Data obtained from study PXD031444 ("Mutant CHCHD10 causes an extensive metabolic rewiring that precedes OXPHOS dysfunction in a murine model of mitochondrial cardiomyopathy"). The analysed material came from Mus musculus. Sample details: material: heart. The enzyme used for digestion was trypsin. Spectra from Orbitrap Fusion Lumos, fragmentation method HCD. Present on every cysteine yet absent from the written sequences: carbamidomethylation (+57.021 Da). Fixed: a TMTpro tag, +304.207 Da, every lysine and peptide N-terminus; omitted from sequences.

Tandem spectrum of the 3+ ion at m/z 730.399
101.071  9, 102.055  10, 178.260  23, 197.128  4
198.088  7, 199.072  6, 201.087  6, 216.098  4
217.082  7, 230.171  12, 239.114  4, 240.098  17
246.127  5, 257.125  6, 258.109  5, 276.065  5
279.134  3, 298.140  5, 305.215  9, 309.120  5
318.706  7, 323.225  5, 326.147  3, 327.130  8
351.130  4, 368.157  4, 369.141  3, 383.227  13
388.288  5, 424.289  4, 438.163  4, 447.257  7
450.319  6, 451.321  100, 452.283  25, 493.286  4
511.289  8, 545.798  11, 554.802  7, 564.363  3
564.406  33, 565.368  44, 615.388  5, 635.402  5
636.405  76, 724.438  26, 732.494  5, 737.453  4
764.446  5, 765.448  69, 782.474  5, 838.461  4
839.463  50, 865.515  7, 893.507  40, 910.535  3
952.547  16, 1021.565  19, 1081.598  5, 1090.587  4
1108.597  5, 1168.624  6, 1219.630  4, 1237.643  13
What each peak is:
451.321 → y1
564.406 → y2
724.438 → y3
839.463 → y4
952.547 → y5
1081.598 → y6
1168.624 → y7
452.283 → b1
565.368 → b2
636.405 → b3
765.448 → b4
893.507 → b5
1021.565 → b6
1108.597 → b7
1237.643 → b8
1090.587 → b7-H2O
1219.630 → b8-H2O
424.289 → a1
737.453 → a4
865.515 → a5
198.088 → QS-H2O internal
199.072 → SE-H2O internal
201.087 → AE internal
216.098 → QS internal
217.082 → SE internal
240.098 → EQ-H2O internal
257.125 → QQ internal
258.109 → EQ internal
276.065 → DC internal
101.071 → Imm-Q
102.055 → Imm-E
305.215 → whole tag
Matches:
1. FLAEQQSEIDCLK (confidence 99%)
Mods: only the fixed ones | Theoretical neutral mass: 2188.1695 Da | Share of listed intensity explained: 77% | Bonds covered: 12 of 12 | From protein: Nucleoprotein TPR (Tpr, F6ZDS4) | Residues: 102-114 | Organism: Mus musculus | Precursor neutral mass: 2188.175 Da | Stretches of unproven order: none